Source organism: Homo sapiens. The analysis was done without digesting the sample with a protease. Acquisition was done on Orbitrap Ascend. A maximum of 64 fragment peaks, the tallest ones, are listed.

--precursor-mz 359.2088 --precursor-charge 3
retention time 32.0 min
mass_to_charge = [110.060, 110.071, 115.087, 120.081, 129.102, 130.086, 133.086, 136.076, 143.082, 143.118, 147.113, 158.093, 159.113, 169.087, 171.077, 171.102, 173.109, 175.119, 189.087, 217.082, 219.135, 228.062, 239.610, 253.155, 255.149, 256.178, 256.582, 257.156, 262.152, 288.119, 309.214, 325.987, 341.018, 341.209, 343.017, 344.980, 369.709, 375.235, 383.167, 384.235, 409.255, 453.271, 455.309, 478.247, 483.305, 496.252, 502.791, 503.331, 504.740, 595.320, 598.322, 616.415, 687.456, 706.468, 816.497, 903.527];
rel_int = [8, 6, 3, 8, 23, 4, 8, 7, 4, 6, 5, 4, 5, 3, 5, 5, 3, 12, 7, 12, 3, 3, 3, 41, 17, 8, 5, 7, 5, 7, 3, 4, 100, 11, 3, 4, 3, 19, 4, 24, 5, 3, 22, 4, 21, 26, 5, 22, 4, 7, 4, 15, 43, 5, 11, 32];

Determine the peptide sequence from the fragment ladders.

The precursor sits at m/z 359.2088 with charge 3+, so the neutral mass is 1074.605 Da.

Here is the y series, read from the C-terminus and starting from water plus a proton (19.018):
y1 175.119: +156.101 = R
y2 262.152: +87.033 = S
y3 375.235: +113.083 = L/I
y4 503.331: +128.096 = K
y5 616.415: +113.084 = L/I
y6 687.456: +71.041 = A
y7 816.497: +129.041 = E
y8 903.527: +87.030 = S
Beyond the last y ion, up to the whole peptide (MH+): 172.08 = perhaps A + T (order unknown)

These steps get as far as [172.08]SEALKLSR, leaving the gaps open. L stands for leucine or isoleucine, which have the same mass.

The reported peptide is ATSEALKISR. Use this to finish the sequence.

172.08 Da is AT, whose residues add up to 172.085.
Peptide mass: 1074.603 Da (calculated).

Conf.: secure, 99%
Fragment annotation: [(158.093, "y1-NH3"), (175.119, "y1"), (262.152, "y2"), (288.119, "internal SEA"), (375.235, "y3"), (502.791, "y9^2+"), (503.331, "y4"), (616.415, "y5"), (687.456, "y6"), (816.497, "y7"), (903.527, "y8")]